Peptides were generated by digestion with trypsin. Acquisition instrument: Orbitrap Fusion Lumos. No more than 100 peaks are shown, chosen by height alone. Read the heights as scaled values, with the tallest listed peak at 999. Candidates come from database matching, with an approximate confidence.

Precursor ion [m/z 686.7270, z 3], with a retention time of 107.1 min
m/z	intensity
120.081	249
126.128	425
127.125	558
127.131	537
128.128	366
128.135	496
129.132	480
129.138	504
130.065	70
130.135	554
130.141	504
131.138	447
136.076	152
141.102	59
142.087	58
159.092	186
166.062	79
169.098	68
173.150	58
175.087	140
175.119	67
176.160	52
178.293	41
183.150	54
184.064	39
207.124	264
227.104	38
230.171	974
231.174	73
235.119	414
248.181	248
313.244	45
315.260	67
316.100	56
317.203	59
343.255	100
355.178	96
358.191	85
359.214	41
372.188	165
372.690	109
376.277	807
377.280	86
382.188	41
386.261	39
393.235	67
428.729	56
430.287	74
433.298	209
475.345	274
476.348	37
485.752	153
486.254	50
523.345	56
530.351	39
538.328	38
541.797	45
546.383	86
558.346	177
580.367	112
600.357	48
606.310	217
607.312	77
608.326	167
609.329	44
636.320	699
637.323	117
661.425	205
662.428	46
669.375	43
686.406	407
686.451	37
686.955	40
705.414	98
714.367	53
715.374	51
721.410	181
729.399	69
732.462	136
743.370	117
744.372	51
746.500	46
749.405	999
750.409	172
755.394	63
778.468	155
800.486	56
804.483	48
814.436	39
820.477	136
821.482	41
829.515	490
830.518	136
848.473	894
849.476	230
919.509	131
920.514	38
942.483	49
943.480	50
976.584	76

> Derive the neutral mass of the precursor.
It is 2057.159 Da, since (m/z − 1.00728) × 3 gives that value.

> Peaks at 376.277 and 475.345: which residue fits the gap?
The match is valine (V): gap 99.068, residue mass 99.068.

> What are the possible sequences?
{"(tmt)-YGGELVPHFPAWVK(tmt)": "confident, 99%"}

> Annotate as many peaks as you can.
- 749.405: b5
- 230.171: cleaved tag
- 848.473: b6
- 376.277: y1
- 636.320: b4
- 127.125: reporter
- 130.135: reporter
- 127.131: reporter
- 129.138: reporter
- 130.141: reporter
- 128.135: reporter
- 829.515: y5
- 129.132: reporter
- 131.138: reporter
- 126.128: reporter
- 235.119: int. PH
- 128.128: reporter
- 475.345: y2
- 207.124: int. PH-CO
- 120.081: imm F
- 849.476: b6 M+1
- 661.425: y3
- 159.092: imm W
- 721.410: a5
- 750.409: b5 M+1
- 608.326: a4
- 136.076: imm Y
- 820.477: a6
- 830.518: y5 M+1
- 732.462: y4
- 637.323: b4 M+1
- 355.178: int. PAW
- 377.280: y1 M+1
- 976.584: y6
- 231.174: cleaved tag M+1
- 169.098: int. PA
- 393.235: b1
- 141.102: int. PA-CO
- 662.428: y3 M+1
- 541.797: b8 2+
- 609.329: a4 M+1
- 382.188: int. PHF
- 821.482: a6 M+1
- 476.348: y2 M+1
Looks chimeric with: (tmt)-DFNHINVELSLLGK(tmt) (3+), giving y2 433.298, y3 546.383, b3 606.310, b4 743.370, y5 746.500